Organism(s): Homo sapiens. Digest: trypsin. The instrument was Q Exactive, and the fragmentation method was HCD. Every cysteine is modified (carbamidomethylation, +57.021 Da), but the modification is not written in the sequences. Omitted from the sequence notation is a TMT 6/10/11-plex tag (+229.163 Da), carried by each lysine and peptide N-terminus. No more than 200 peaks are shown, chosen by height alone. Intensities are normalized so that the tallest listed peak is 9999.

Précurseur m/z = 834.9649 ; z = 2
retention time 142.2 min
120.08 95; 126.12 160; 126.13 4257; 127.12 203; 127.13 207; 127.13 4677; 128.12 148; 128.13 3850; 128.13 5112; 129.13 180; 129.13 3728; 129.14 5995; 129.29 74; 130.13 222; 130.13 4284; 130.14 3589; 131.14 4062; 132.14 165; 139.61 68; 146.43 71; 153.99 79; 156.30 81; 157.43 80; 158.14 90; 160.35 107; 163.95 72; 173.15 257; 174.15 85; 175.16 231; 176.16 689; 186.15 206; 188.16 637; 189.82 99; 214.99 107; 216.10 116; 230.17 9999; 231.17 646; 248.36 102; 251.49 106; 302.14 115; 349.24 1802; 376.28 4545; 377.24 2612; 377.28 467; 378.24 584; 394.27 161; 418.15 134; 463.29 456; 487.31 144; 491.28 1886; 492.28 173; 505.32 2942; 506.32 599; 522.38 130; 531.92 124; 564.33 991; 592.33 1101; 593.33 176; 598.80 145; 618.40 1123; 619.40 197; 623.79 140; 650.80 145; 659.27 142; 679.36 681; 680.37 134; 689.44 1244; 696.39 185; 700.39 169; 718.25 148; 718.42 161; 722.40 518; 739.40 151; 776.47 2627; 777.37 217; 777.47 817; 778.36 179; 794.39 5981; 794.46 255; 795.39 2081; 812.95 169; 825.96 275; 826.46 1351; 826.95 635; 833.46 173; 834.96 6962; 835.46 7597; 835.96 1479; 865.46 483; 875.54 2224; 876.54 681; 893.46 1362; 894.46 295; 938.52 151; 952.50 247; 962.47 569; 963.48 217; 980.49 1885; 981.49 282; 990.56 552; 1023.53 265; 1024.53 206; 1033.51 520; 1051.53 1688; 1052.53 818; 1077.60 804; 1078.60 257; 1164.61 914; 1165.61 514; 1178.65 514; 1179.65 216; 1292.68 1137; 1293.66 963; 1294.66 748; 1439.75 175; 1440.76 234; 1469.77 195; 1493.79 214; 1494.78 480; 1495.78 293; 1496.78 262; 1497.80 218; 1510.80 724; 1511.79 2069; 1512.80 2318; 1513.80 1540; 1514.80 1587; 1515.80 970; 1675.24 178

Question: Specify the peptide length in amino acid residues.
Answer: Residues: 11.

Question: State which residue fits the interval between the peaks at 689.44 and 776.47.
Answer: Gap: 87.03 | Match: serine (S) | Residue mass: 87.03

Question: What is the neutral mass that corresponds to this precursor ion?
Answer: Result 1667.915 Da; calc: (m/z − 1.00728) × 2.

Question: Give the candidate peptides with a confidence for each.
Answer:
#1 FNTSDVSAIEK: 0.99

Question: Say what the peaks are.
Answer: 230.17 whole tag, 835.46 precursor++ iso1, 834.96 precursor++, 129.14 reporter, 794.39 b5, 128.13 reporter, 127.13 reporter, 376.28 y1, 130.13 reporter, 126.13 reporter, 131.14 reporter, 128.13 reporter, 129.13 reporter, 130.14 reporter, 505.32 y2, 776.47 y5, 377.24 b1, 875.54 y6, 795.39 b5 iso1, 491.28 b2, 980.49 b7, 349.24 a1, 1051.53 b8, 835.96 precursor++ iso2, 893.46 b6, 689.44 y4, 1292.68 y10, 618.40 y3, 592.33 b3, 564.33 a3, 1293.66 b10, 1164.61 b9, 1052.53 b8 iso1, 777.47 y5 iso1, 1077.60 y8, 1294.66 b10 iso1, 679.36 b4, 876.54 y6 iso1, 231.17 whole tag iso1, 506.32 y2 iso1, 378.24 b1 iso1, 962.47 b7-H2O, 990.56 y7, 1033.51 b8-H2O, 1165.61 b9 iso1, 1178.65 y9, 865.46 a6, 377.28 y1 iso1, 463.29 a2, 894.46 b6 iso1, 981.49 b7 iso1, 825.96 precursor-H2O++, 1023.53 a8, 1078.60 y8 iso1, 952.50 a7, 130.13 reporter, 777.37 b5-NH3, 963.48 b7-H2O iso1, 1179.65 y9 iso1, 127.13 reporter, 1024.53 a8 iso1, 127.12 reporter, 619.40 y3 iso1, 129.13 reporter, 593.33 b3 iso1, 492.28 b2 iso1, 132.14 reporter iso1, 126.12 reporter, 128.12 reporter, 487.31 y2-H2O, 418.15 NTSD internal, 680.37 b4 iso1, 216.10 NT internal, 302.14 SDV internal, 120.08 imm. F

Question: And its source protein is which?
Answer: Hexokinase-1 (HK1, P19367), residues 334 to 344.